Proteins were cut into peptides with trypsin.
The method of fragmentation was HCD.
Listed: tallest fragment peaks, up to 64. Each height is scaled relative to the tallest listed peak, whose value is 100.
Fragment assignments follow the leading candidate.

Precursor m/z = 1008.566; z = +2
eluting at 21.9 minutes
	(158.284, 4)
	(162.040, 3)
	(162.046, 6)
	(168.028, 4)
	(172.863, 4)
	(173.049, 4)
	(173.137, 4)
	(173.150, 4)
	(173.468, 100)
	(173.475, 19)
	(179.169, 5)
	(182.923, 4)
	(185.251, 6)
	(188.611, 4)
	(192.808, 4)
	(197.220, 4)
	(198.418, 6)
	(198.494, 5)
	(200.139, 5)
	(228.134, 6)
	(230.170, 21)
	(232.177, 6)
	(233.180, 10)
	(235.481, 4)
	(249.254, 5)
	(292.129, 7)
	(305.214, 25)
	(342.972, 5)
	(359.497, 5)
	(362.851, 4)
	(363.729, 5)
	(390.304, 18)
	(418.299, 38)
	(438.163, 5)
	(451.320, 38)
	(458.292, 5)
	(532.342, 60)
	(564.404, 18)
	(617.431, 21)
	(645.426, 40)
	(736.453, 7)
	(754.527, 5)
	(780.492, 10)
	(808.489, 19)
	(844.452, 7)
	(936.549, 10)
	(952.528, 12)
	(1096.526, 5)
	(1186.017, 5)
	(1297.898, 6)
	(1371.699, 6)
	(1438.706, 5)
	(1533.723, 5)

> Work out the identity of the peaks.
- y_1 +K(itraq8), 451.320
- y_2 +L, 564.404
- y_4 +GD, 736.453
- y_6 +SE, 952.528
- y_9 +YQQ, 1371.699
- b_1 +(itraq8)-L, 418.299
- b_2 +N, 532.342
- b_3 +I, 645.426
- b_4 +Y, 808.489
- b_5 +Q, 936.549
- a_1, 390.304
- a_3, 617.431
- a_4, 780.492
- internal NI-CO, 200.139
- internal NI, 228.134
- internal YQ, 292.129
- cleaved tag, 305.214

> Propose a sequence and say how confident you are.
(itraq8)-LNIYQQSEGDLK(itraq8)
Chance of being right: 99%